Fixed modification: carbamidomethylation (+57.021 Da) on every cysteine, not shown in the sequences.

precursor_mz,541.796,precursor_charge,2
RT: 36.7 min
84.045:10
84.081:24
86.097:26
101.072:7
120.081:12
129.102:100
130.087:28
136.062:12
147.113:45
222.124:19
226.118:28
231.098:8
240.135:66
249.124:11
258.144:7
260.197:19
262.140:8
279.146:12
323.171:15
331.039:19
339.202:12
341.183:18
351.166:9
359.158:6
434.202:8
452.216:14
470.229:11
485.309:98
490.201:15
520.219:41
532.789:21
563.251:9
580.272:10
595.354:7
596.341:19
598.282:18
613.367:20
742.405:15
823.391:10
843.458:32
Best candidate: [-17.0265]-QKTEQPQIK (firm, 99%)
Chemical formula: C47H79N13O16; Intensity explained: 81%; Cleavages seen: 6 of 8
Assigned peaks: 84.045 -> a1, 84.081 -> immonium K-17, 86.097 -> immonium L/I, 101.072 -> immonium Q, 129.102 -> y1-18, 130.087 -> y1-17, 147.113 -> y1, 222.124 -> b2-18, 226.118 -> int. QP, 231.098 -> int. TE, 240.135 -> b2, 260.197 -> y2, 323.171 -> b3-18, 339.202 -> int. PQI, 341.183 -> b3, 359.158 -> int. TEQ, 452.216 -> b4-18, 470.229 -> b4, 485.309 -> y4, 532.789 -> p-18^2, 580.272 -> b5-18, 596.341 -> y5-17, 598.282 -> b5, 613.367 -> y5, 742.405 -> y6, 823.391 -> b7, 843.458 -> y7

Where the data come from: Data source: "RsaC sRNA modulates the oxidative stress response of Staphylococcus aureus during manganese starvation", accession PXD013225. Organism of origin: Staphylococcus aureus. The study examines how the atypical small RNA RsaC of Staphylococcus aureus controls the oxidative stress response, manganese import and nutritional immunity. Label-free proteomics compared cytoplasmic proteins of tested strains grown for 6 h in BHI or in manganese-depleted (chelex-treated) BHI with or without added MnCl2. Recorded for this sample: material: cytoplasmic proteins; method: label-free nanoLC-MS/MS. The digest was prepared with trypsin.